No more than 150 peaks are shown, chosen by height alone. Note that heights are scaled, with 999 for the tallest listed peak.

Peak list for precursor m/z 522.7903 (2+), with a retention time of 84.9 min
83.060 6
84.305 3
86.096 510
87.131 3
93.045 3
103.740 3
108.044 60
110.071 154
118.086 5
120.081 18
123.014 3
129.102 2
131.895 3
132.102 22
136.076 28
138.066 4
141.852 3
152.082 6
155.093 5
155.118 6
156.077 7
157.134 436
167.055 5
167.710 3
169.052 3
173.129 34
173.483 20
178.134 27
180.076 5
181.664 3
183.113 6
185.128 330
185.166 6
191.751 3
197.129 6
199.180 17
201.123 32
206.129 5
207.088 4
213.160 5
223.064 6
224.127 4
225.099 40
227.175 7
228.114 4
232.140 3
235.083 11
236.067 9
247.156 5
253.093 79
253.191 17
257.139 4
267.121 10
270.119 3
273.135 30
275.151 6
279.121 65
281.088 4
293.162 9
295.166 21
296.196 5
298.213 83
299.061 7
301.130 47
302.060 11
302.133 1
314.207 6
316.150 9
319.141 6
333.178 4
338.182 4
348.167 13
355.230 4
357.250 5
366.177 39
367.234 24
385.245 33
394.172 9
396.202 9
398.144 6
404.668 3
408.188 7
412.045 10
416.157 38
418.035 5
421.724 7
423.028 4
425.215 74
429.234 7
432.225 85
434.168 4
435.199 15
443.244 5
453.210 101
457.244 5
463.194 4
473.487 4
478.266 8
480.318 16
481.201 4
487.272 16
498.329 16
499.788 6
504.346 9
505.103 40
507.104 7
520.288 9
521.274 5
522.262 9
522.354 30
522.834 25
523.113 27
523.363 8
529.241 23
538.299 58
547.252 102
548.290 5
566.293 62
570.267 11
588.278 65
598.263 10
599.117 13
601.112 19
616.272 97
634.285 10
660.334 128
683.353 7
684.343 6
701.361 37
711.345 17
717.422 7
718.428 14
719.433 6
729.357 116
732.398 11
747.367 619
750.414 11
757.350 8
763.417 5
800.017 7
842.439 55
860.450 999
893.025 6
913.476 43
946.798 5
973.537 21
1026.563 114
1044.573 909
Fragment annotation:
- y1, 132.102
- y2, 295.166
- y3, 432.225
- y4, 547.252
- y5, 660.334
- y6, 747.367
- y7, 860.450
- y8, 973.537
- y8 2+, 487.272
- b2, 185.128
- b3, 298.213
- b4, 385.245
- b5, 498.329
- b7, 750.414
- b8, 913.476
- b8 2+, 457.244
- y4-H2O, 529.241
- y6-H2O, 729.357
- y7-H2O, 842.439
- y7-H2O 2+, 421.724
- y8-H2O 2+, 478.266
- b4-H2O, 367.234
- b5-H2O, 480.318
- b7-H2O, 732.398
- a2, 157.134
- a4, 357.250
- parent, 1044.573
- int LS-CO, 173.129
- int LS-H2O, 183.113
- int LL-CO, 199.180
- int LS, 201.123
- int DH-CO, 225.099
- int LL, 227.175
- int DH, 253.093
- int HY-CO, 273.135
- int LLS-H2O, 296.196
- int HY, 301.130
- int LLS, 314.207
- int SLD, 316.150
- int LDH, 366.177
- int DHY, 416.157
- int LSLD, 429.234
- int SLDH, 453.210
- imm(L/I), 86.096
- imm(H), 110.071
- imm(Y), 136.076
- int HY M+1, 302.133
ID: ALLSLDHYI [almost certain, 99%]
Chemical formula: C49H77N11O14 | Monoisotopic mass: 1043.5651 Da | Precursor mass error: +0.9 ppm | Intensity explained: 80% | Cleavages seen: 8 of 8 | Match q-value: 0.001 | Protein: G-protein coupled receptor 146 (GPR146, Q96CH1) | Organism: Homo sapiens | Observed mass: 1043.566 Da

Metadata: The analysed material came from Homo sapiens. Conditions of this sample: run type: fraction series; strain: SK-N-MC expressing HLA-A*02:01; material: cells; health: Ewing sarcoma; treatment: untreated; extract: HLA class I peptides (bb7.2 immunoprecipitation); fraction: 3. The peptides under study were measured in the absence of a protease digestion step. Instrument: Orbitrap Fusion.